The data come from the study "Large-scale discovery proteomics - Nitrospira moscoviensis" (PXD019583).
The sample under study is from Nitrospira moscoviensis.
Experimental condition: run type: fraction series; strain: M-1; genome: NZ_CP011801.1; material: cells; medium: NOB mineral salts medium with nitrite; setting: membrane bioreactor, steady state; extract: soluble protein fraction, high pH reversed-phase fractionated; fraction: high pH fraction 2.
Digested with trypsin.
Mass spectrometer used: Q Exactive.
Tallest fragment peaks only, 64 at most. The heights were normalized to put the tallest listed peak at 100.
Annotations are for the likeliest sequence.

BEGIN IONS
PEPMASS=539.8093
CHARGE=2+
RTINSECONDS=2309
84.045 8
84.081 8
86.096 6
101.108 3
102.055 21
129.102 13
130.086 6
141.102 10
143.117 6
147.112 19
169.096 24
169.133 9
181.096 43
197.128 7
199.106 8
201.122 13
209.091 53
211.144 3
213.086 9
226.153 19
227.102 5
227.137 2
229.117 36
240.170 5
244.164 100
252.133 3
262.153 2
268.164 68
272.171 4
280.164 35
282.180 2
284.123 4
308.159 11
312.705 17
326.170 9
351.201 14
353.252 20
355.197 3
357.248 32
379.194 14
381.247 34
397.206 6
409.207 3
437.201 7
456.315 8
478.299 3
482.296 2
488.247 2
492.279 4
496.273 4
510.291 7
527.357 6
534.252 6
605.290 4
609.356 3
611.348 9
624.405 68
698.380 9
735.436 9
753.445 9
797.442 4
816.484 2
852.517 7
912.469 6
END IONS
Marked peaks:
y1 +K: 147.112
y2 +P: 244.164
y3 +L: 357.248
y4 +V: 456.315
y5 +A: 527.357
y6 +P: 624.405
y6^2+: 312.705
y7 +E: 753.445
y8 +V: 852.517
b2 +EP: 227.102
b3 +V: 326.170
y1-H2O: 129.102
y1-NH3: 130.086
y2-H2O: 226.153
y2-NH3: 227.137
y7-H2O: 735.436
b2-H2O: 209.091
b3-H2O: 308.159
b4-H2O: 437.201
b5-H2O: 534.252
b6-H2O: 605.290
a1: 102.055
a2: 199.106
int. PV-CO: 169.133
int. PV: 197.128
int. VE-CO: 201.122
int. LP: 211.144
int. VE: 229.117
int. PAV: 268.164
int. PAVL: 381.247
int. VEPA: 397.206
int. PAVLP: 478.299
imm E-H2O: 84.045
imm K-NH3: 84.081
imm L/I: 86.096
imm K: 101.108
Match: EPVEPAVLPK
Match probability: 99%
Molecular formula: C50H83N11O15; Error: -2.7 ppm; Bonds covered: 8 of 9; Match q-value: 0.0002; From protein: ATP citrate lyase, alpha subunit (aclA, A0A0K2G940); Location: 326-335; Measured neutral mass: 1077.604 Da
Likely also present: APDVSPEIPR, charge 2, m/z 540.79; its peaks: b2 169.096, y2 272.171, b3 284.123, y5 611.348, y6 698.380, y7 797.442, y8 912.469